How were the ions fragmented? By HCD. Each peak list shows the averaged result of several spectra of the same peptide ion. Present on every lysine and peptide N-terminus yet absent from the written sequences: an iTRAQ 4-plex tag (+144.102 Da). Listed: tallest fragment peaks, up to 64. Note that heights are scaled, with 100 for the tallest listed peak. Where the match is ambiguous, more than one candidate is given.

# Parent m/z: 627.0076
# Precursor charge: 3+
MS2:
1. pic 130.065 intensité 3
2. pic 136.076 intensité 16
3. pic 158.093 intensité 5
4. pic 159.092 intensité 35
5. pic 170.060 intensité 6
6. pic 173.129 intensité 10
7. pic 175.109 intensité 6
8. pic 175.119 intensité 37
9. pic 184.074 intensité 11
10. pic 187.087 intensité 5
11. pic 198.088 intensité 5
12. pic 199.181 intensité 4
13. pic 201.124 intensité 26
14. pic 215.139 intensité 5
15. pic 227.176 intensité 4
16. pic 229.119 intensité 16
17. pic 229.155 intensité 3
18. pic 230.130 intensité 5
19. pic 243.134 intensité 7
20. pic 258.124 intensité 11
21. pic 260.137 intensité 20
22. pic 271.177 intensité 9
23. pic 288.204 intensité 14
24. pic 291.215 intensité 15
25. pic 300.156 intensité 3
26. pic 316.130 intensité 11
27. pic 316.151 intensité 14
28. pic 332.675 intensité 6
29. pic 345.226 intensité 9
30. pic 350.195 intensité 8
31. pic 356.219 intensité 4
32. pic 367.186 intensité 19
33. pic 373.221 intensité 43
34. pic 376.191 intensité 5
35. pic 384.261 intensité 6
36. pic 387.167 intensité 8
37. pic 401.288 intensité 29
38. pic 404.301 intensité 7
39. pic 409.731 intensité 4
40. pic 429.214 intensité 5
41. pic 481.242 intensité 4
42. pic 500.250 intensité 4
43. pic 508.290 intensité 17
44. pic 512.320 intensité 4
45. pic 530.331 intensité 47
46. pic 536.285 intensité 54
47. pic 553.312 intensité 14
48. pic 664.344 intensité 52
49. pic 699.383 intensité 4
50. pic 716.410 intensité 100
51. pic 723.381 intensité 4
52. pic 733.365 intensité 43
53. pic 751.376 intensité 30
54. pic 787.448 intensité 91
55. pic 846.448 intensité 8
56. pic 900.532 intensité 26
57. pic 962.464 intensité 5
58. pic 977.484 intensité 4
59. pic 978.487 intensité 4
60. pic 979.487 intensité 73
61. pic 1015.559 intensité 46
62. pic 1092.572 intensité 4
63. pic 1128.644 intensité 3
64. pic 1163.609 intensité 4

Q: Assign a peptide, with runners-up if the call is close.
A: DIYQSLDIAWELLR 99%

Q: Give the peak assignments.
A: 136.076 -> imm(Y), 158.093 -> y1-NH3+, 159.092 -> imm(W), 173.129 -> internal SL-CO, 175.119 -> y1+, 199.181 -> internal LL-CO, 201.124 -> internal SL, 215.139 -> internal EL-CO, 227.176 -> internal LL, 229.119 -> internal LD, 230.130 -> internal AW-CO, 243.134 -> internal EL, 258.124 -> internal AW, 260.137 -> b1+, 271.177 -> y2-NH3+, 288.204 -> y2+, 300.156 -> internal DIA, 316.130 -> internal WE, 316.151 -> internal SLD, 345.226 -> a2+, 350.195 -> y5-NH3++, 356.219 -> internal ELL, 373.221 -> b2+, 384.261 -> y3-NH3+, 387.167 -> internal AWE, 401.288 -> y3+, 429.214 -> internal WEL, 500.250 -> internal IAWE, 512.320 -> y4-H2O+, 530.331 -> y4+, 536.285 -> b3+, 664.344 -> b4+, 699.383 -> y5-NH3+, 716.410 -> y5+, 723.381 -> a5+, 733.365 -> b5-H2O+, 751.376 -> b5+, 787.448 -> y6+, 846.448 -> b6-H2O+, 900.532 -> y7+, 962.464 -> b7-NH3+, 979.487 -> b7+, 1015.559 -> y8+, 1092.572 -> b8+, 1128.644 -> y9+, 1163.609 -> b9+